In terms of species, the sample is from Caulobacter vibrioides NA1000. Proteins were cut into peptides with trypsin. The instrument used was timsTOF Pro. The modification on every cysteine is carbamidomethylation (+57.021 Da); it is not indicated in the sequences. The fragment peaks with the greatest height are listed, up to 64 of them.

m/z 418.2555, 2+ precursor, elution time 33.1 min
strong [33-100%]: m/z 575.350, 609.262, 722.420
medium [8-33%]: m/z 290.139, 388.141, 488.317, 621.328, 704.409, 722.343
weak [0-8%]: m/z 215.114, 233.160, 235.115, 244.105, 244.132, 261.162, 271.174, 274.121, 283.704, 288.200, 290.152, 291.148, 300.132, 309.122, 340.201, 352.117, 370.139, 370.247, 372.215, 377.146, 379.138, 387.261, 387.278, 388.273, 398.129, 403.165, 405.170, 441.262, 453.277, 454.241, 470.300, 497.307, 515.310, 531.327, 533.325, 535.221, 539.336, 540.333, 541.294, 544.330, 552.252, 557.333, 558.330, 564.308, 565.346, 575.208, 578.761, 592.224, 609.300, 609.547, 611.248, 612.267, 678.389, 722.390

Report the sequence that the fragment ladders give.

Charge 2+ and m/z 418.2555 put the neutral mass of the precursor at 834.496 Da.

y fragments, read from the C-terminus, starting with one water and one proton (19.018):
y2 288.200: +269.182 = perhaps L/I + R (order unknown)
y3 387.278: +99.078 = V
y4 488.317: +101.039 = T
y5 575.350: +87.033 = S
y6 722.420: +147.070 = F
How far from the last y ion to MH+? 113.08 = L/I

So far the sequence reads LFSTV<gap 269.182>, with masses in place of the unread parts. Mass does not tell L from I, so L stands for either.

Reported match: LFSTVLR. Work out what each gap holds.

269.182 = LR (calculated 269.185)
Its calculated mass is 834.496 Da, and the precursor gives 834.496.

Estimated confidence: very strong, 99%
Fragment matches: 288.20 [y2] | 387.28 [y3] | 488.32 [y4] | 575.35 [y5] | 722.42 [y6] | 261.16 [b2] | 271.17 [y2-NH3] | 370.25 [y3-NH3] | 470.30 [y4-H2O] | 557.33 [y5-H2O] | 558.33 [y5-NH3] | 704.41 [y6-H2O]